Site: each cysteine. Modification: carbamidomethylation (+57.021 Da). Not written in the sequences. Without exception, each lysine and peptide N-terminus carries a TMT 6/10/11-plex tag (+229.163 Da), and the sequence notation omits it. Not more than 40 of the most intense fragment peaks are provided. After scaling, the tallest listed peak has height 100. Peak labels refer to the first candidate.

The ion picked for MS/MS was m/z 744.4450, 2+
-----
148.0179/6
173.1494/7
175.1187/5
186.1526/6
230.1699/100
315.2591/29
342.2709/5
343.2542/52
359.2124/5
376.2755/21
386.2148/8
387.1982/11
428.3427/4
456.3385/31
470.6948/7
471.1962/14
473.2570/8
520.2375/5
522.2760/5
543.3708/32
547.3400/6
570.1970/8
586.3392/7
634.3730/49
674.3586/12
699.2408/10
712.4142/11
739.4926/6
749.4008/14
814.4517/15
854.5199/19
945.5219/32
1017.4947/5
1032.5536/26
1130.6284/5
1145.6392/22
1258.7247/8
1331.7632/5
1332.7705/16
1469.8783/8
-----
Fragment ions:
* 376.28 = y1
* 547.34 = y3
* 634.37 = y4
* 749.40 = y5
* 945.52 = y7
* 1032.55 = y8
* 1145.64 = y9
* 343.25 = b1
* 456.34 = b2
* 543.37 = b3
* 739.49 = b5
* 854.52 = b6
* 315.26 = a1
* 428.34 = a2
* 230.17 = tag ion
Rank 1: ILSPVDSGNK (99%)
PTMs: only the fixed ones
Molecular formula: C60[13C]8H116N14[15N]2O20
Theoretical neutral mass: 1486.8761 Da
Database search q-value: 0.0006
From protein: Spectrin beta chain, erythrocytic (Sptb, P15508)
Residues: 1216-1225
Protein's organism: Mus musculus
Measured neutral mass: 1486.875 Da

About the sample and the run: The sample was prepared from Mus musculus. Sample conditions: strain: C57BL/6J; genotype: wild type. enzyme=trypsin. The mass spectrometer used for acquisition was Orbitrap Fusion Lumos.